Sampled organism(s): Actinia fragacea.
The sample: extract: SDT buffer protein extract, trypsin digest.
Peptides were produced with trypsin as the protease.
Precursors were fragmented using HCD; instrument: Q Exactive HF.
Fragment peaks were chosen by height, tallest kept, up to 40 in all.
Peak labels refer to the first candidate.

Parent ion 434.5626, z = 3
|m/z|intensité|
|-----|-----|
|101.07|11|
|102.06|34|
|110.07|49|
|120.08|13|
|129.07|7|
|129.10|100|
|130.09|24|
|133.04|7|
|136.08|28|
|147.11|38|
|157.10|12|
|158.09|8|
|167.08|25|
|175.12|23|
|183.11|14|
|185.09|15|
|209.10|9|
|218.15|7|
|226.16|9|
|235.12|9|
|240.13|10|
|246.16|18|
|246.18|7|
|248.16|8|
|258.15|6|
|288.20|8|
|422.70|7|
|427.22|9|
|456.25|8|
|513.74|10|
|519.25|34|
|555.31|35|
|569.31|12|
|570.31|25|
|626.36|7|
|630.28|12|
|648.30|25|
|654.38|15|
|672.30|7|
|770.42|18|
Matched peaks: [(175.12, "y1 +R"), (246.16, "y2 +A"), (519.25, "y5 +GSE"), (648.30, "y6 +E"), (226.16, "b2 +KP"), (456.25, "b4 +TE"), (555.31, "b5 +V"), (654.38, "b6 +V"), (158.09, "y1-NH3"), (630.28, "y6-H2O"), (427.22, "internal PTEV"), (102.06, "E immonium")]
Hits:
1. KPTEVVEGSEAR: 99%
Elemental formula: C54H92N16O21
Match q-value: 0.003
Neutral mass: 1300.666 Da
Peptide ends: one end was not made by the enzyme
Residues the ladder does not order: K1-P2, T3-E4, G8-E10